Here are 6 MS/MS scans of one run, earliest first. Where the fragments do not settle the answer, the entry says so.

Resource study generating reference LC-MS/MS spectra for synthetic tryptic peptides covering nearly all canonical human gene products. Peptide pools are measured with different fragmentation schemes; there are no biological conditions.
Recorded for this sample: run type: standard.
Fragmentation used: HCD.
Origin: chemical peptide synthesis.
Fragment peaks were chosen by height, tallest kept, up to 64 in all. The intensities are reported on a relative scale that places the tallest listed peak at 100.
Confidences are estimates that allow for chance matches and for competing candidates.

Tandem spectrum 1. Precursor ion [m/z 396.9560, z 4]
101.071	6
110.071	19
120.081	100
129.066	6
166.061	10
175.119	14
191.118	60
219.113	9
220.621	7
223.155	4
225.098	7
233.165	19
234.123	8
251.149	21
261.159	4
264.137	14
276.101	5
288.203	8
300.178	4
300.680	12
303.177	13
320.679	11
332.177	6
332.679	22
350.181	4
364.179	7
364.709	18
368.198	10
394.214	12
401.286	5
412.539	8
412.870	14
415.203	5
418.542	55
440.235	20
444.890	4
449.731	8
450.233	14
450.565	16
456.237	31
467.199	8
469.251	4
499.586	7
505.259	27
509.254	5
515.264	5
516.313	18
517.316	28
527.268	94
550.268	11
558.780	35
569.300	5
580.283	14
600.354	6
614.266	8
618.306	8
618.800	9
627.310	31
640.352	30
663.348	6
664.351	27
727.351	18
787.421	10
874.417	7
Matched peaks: immonium Q at 101.071 | immonium H at 110.071 | immonium F at 120.081 | y1 at 175.119 | a2 at 191.118 | b2 at 219.113 | y3²⁺ at 220.621 | int(IH-CO) at 223.155 | int(HS) at 225.098 | int(FI-CO) at 233.165 | int(IH) at 251.149 | int(FI) at 261.159 | y4²⁺ at 264.137 | y2 at 303.177 | y5²⁺ at 320.679 | y6²⁺ at 394.214 | y10³⁺ at 418.542 | y3 at 440.235 | y7-NH3²⁺ at 449.731 | y11³⁺ at 456.237 | int(HSNQ) at 467.199 | b4 at 469.251 | y12³⁺ at 505.259 | y4-H2O at 509.254 | y8²⁺ at 515.264 | y4 at 527.268 | y9-NH3²⁺ at 550.268 | y9²⁺ at 558.780 | y10-H2O²⁺ at 618.306 | y10-NH3²⁺ at 618.800 | y10²⁺ at 627.310 | y5 at 640.352 | y6 at 787.421
Best candidate: AFIHSNQFISHQR
Assignment confidence: very high
Error: -0.5 ppm
Bond coverage: 11 of 12

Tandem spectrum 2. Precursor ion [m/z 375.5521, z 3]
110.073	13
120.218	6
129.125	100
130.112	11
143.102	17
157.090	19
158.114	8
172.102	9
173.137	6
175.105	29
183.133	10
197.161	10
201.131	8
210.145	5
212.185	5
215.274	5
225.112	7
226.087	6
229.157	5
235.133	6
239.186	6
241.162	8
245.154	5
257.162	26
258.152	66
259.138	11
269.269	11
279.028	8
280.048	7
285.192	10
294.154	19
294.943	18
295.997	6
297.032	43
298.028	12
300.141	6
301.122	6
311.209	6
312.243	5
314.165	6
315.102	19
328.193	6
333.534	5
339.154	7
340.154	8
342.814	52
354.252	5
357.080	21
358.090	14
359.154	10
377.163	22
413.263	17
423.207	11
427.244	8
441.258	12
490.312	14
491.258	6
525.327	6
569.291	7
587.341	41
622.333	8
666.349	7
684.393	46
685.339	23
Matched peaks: y2-H2O at 258.152 | y2-NH3 at 259.138 | y5 at 587.341 | y6 at 684.393
Best candidate: GVGGGIPPITTR
Assignment confidence: low

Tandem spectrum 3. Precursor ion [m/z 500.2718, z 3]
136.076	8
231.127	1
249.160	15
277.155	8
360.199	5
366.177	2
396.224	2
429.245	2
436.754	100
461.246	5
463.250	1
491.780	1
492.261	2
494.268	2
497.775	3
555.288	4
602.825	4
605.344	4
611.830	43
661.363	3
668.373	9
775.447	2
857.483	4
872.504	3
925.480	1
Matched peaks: immonium Y at 136.076 | y5²⁺ at 231.127 | a2 at 249.160 | b2 at 277.155 | y4 at 360.199 | int(IDH) at 366.177 | y9²⁺ at 429.245 | y5 at 461.246 | prec-H2O³⁺ at 494.268 | y10²⁺ at 497.775 | y11²⁺ at 555.288 | y12-H2O²⁺ at 602.825 | y12²⁺ at 611.830 | y7 at 661.363 | y13²⁺ at 668.373 | y9 at 857.483 | b8 at 925.480
Best candidate: YLIDHPVSLTGAGR
Assignment confidence: very high
Error: -0.3 ppm
Bond coverage: 9 of 13

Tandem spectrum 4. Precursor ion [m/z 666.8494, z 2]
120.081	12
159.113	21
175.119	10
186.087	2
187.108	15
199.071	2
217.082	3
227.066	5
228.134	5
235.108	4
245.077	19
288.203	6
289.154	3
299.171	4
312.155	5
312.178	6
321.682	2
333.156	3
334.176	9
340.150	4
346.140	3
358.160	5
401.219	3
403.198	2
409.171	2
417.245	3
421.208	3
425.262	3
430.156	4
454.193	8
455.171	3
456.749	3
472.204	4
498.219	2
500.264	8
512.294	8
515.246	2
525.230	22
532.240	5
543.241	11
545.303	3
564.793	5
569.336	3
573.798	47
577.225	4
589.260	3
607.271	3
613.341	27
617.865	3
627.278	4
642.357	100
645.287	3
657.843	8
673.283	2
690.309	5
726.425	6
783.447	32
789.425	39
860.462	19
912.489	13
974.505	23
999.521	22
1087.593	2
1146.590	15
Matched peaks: immonium F at 120.081 | a2 at 159.113 | y1 at 175.119 | b2 at 187.108 | int(SE-H2O) at 199.071 | int(SE) at 217.082 | int(FS) at 235.108 | y2 at 312.178 | b3 at 334.176 | b4-H2O at 403.198 | b4 at 421.208 | y3 at 425.262 | y8²⁺ at 456.749 | y9²⁺ at 500.264 | y4 at 512.294 | b5-H2O at 532.240 | y10-H2O²⁺ at 564.793 | y10²⁺ at 573.798 | b6-H2O at 589.260 | b6 at 607.271 | y5 at 613.341 | prec-H2O²⁺ at 657.843 | y6 at 726.425 | y7 at 783.447 | y8 at 912.489 | y9 at 999.521 | y10 at 1146.590
Best candidate: SVFSEGITSLHR
Assignment confidence: very high
Error: +0.7 ppm
Bond coverage: 10 of 11

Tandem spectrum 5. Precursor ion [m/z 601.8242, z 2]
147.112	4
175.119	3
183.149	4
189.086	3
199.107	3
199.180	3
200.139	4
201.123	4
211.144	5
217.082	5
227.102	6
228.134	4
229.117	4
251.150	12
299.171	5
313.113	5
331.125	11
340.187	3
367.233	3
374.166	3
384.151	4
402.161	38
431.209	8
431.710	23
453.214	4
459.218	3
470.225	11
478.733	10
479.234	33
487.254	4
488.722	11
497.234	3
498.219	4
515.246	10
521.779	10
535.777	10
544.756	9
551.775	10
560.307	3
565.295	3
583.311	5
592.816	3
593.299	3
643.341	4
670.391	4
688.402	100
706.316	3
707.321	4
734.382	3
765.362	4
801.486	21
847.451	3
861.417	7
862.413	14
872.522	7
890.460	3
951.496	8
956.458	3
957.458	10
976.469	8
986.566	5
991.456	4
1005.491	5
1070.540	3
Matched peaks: y1 at 147.112 | int(LP-CO) at 183.149 | a2 at 189.086 | int(PT) at 199.107 | int(TV) at 201.123 | int(LP) at 211.144 | b2 at 217.082 | int(NAL) at 299.171 | b3-H2O at 313.113 | b3 at 331.125 | a4 at 374.166 | b4-H2O at 384.151 | b4 at 402.161 | a5 at 487.254 | b5-H2O at 497.234 | b5-NH3 at 498.219 | b5 at 515.246 | prec-H2O²⁺ at 592.816 | y6-H2O at 670.391 | y6 at 688.402 | y7 at 801.486 | y8 at 872.522 | y9 at 986.566
Best candidate: DTNALPPTVFK
Assignment confidence: very high
Error: -0.4 ppm
Bond coverage: 5 of 10

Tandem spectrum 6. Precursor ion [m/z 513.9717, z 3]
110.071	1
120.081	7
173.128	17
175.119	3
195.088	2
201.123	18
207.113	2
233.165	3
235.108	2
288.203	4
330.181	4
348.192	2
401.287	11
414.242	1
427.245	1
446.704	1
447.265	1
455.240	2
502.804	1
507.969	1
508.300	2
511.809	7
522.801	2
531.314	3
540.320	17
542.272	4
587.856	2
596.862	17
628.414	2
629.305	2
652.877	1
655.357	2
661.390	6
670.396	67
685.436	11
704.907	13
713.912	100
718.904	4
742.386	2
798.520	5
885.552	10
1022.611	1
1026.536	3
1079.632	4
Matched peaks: immonium H at 110.071 | immonium F at 120.081 | a2 at 173.128 | y1 at 175.119 | int(GH) at 195.088 | b2 at 201.123 | int(SF-CO) at 207.113 | int(SF) at 235.108 | y2 at 288.203 | b3-H2O at 330.181 | b3 at 348.192 | y3 at 401.287 | y12³⁺ at 447.265 | int(FIGH) at 455.240 | y9-H2O²⁺ at 502.804 | prec-H2O³⁺ at 507.969 | prec-NH3³⁺ at 508.300 | y9²⁺ at 511.809 | y10-H2O²⁺ at 531.314 | y10²⁺ at 540.320 | y11-H2O²⁺ at 587.856 | y11²⁺ at 596.862 | y5 at 628.414 | b6 at 655.357 | y12-H2O²⁺ at 661.390 | y12²⁺ at 670.396 | y6 at 685.436 | y13-H2O²⁺ at 704.907 | y13²⁺ at 713.912 | b7 at 742.386 | y7 at 798.520 | y8 at 885.552 | y9 at 1022.611 | b10 at 1026.536 | y10 at 1079.632
Best candidate: ISFIGHSLGNIIIR
Assignment confidence: very high
Error: -0.0 ppm
Bond coverage: 13 of 13